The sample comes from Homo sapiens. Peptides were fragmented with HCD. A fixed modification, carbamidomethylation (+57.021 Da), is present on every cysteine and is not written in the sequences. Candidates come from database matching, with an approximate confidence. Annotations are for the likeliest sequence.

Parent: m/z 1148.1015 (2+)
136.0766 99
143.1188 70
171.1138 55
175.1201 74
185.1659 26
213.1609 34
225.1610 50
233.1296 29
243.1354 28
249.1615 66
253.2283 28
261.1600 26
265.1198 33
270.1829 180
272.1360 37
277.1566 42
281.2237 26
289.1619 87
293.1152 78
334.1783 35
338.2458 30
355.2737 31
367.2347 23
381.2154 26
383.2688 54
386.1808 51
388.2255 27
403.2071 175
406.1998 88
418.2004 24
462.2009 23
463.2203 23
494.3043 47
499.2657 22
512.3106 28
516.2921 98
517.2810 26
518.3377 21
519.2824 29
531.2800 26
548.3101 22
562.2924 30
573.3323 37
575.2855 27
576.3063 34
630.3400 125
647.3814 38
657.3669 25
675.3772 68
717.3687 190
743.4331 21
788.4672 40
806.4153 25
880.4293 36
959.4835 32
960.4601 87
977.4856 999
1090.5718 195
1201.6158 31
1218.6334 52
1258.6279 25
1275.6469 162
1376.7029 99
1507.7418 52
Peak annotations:
175.1201  y1
289.1619  y2
403.2071  y3
516.2921  y4
630.3400  y5
717.3687  y6
880.4293  y7
977.4856  y8
1090.5718  y9
1218.6334  y10
1275.6469  y11
1376.7029  y12
1507.7418  y13
171.1138  b2
270.1829  b3
383.2688  b4
675.3772  b6
788.4672  b7
272.1360  y2-NH3
386.1808  y3-NH3
499.2657  y4-NH3
959.4835  y8-H2O
960.4601  y8-NH3
1258.6279  y11-NH3
657.3669  b6-H2O
143.1188  a2
355.2737  a4
647.3814  a6
185.1659  int. IV-CO
213.1609  int. IV
243.1354  int. EL
249.1615  int. LY-CO
265.1198  int. YE-CO
277.1566  int. LY
293.1152  int. YE
406.1998  int. LYE
462.2009  int. PYSN
519.2824  int. LYEL
575.2855  int. PYSNI
136.0766  immonium Y
Likeliest peptide: GIVLYELMTGQLPYSNINNR, 0.95
PTMs: none | Theoretical neutral mass: 2294.1729 Da | Share of listed intensity explained: 84% | From protein: Serine/threonine-protein kinase B-raf (BRAF, P15056) | Protein positions: 643-662 | Species: Homo sapiens | Neutral mass: 2294.188 Da